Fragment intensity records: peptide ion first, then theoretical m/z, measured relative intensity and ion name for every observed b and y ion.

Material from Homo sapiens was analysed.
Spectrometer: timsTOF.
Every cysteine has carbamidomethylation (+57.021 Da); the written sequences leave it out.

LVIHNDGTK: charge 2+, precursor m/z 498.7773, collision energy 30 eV
248.160,23.6 <y2+>;
305.182,7.9 <y3+>;
420.209,18.5 <y4+>;
534.252,37.7 <y5+>;
577.346,7.5 <b5+>;
671.311,100.0 <y6+>;
692.373,11.3 <b6+>;
749.394,14.3 <b7+>;
784.395,40.1 <y7+>;
850.442,14.7 <b8+>;
883.463,13.7 <y8+>

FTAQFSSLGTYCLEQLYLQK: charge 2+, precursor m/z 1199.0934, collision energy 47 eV
388.255,100.0 <y3+>;
595.287,44.2 <b5+>;
769.352,62.8 <b7+>;
882.436,43.4 <b8+>;
921.504,62.0 <y7+>;
939.457,40.3 <b9+>;
1194.619,47.3 <y9+>;
1515.751,96.9 <y12+>

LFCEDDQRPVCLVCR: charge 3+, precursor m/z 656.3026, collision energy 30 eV
261.160,42.3 <b2+>;
421.190,24.0 <b3+>;
532.727,38.4 <b8++>;
550.233,62.7 <b4+>;
581.253,31.2 <b9++>;
594.310,100.0 <y9++>;
630.788,50.9 <b10++>;
707.333,29.8 <y5+>;
709.337,36.5 <y11++>;
710.803,20.1 <b11++>;
773.859,43.0 <y12++>;
780.287,22.2 <b6+>;
853.874,82.1 <y13++>;
903.454,12.2 <y7+>;
927.408,19.4 <y14++>

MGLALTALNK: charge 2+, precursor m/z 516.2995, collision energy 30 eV
261.156,49.7 <y2+>;
302.153,45.0 <b3+>;
373.190,37.2 <b4+>;
374.240,38.2 <y3+>;
445.277,37.2 <y4+>;
546.325,49.2 <y5+>;
659.409,41.4 <y6+>;
730.446,54.4 <y7+>;
843.530,45.6 <y8+>;
900.551,100.0 <y9+>

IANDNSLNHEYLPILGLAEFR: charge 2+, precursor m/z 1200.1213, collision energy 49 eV
322.187,71.0 <y2+>;
522.267,100.0 <y4+>;
615.273,36.8 <b6+>;
692.373,37.7 <y6+>;
842.400,50.9 <b8+>;
1015.594,52.6 <y9+>;
1128.678,36.8 <y10+>;
1384.649,35.1 <b12+>;
1594.786,25.4 <b14+>

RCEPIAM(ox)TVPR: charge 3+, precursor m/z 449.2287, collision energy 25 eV
272.172,47.8 <y2+>;
371.240,58.4 <y3+>;
446.182,100.0 <b3+>;
472.288,57.1 <y4+>;
543.234,97.5 <b4+>;
619.323,39.7 <y5+>;
656.318,70.2 <b5+>;
690.360,40.4 <y6+>;
727.356,53.4 <b6+>

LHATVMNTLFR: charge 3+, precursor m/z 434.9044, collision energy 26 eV
322.187,29.5 <y2+>;
391.205,50.4 <y6++>;
423.235,51.4 <b4+>;
434.721,33.6 <b8++>;
435.271,42.7 <y3+>;
522.303,100.0 <b5+>;
536.319,60.4 <y4+>;
650.362,58.2 <y5+>;
653.344,52.7 <b6+>;
767.387,25.5 <b7+>;
781.403,33.6 <y6+>;
868.435,23.6 <b8+>

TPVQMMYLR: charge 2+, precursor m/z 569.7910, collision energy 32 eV
199.108,27.4 <b2+>;
288.203,12.8 <y2+>;
298.176,33.3 <b3+>;
426.235,21.5 <b4+>;
451.266,21.0 <y3+>;
557.275,30.2 <b5+>;
582.307,31.3 <y4+>;
688.316,11.8 <b6+>;
713.347,100.0 <y5+>;
841.406,77.9 <y6+>;
940.474,37.7 <y7+>;
1037.527,16.4 <y8+>